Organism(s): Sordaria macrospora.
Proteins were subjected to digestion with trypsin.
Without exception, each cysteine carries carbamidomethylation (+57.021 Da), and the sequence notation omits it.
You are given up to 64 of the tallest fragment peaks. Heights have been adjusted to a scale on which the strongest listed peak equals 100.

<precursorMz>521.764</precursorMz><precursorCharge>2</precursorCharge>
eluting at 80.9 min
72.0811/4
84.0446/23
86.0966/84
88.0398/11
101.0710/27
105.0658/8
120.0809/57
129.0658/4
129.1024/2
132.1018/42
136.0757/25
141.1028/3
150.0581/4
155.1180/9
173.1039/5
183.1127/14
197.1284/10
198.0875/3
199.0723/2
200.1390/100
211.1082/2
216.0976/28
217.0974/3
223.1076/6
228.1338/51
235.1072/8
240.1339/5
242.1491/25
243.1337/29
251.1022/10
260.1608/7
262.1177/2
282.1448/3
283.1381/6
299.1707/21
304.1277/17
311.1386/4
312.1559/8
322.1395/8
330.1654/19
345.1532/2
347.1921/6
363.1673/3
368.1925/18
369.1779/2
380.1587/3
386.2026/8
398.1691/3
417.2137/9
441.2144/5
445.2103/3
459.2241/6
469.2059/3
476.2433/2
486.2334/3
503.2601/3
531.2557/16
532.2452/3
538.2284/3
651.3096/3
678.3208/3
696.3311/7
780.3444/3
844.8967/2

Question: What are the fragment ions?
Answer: imm(Q-NH3) = 84.0446 | imm(L/I) = 86.0966 | imm(Q) = 101.0710 | imm(F) = 120.0809 | y1 = 132.1018 | imm(Y) = 136.0757 | int. SQ-H2O = 198.0875 | a2 = 200.1390 | b2-NH3 = 211.1082 | int. SQ = 216.0976 | int. FS-H2O = 217.0974 | int. SY-CO = 223.1076 | b2 = 228.1338 | int. FS = 235.1072 | y2-H2O = 242.1491 | y2-NH3 = 243.1337 | int. SY = 251.1022 | y2 = 260.1608 | b3-NH3 = 282.1448 | b3 = 299.1707 | int. ASY-H2O = 304.1277 | int. YF = 311.1386 | int. ASY = 322.1395 | y3-NH3 = 330.1654 | int. FSQ-H2O = 345.1532 | y3 = 347.1921 | int. FSQ = 363.1673 | b4-H2O = 368.1925 | b4-NH3 = 369.1779 | int. SYF-H2O = 380.1587 | b4 = 386.2026 | int. SYF = 398.1691 | int. ASYF = 469.2059 | b5-H2O = 531.2557 | b6-H2O = 678.3208 | b6 = 696.3311

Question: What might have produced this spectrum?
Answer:
- NLASYFSQL (confidence 99%)

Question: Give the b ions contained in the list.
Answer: b2, b3, b4 and b6.

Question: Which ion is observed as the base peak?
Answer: The peak at m/z 200.1390 is assigned to a2, which represents the first 2 residues (NL), charge 1+, minus CO.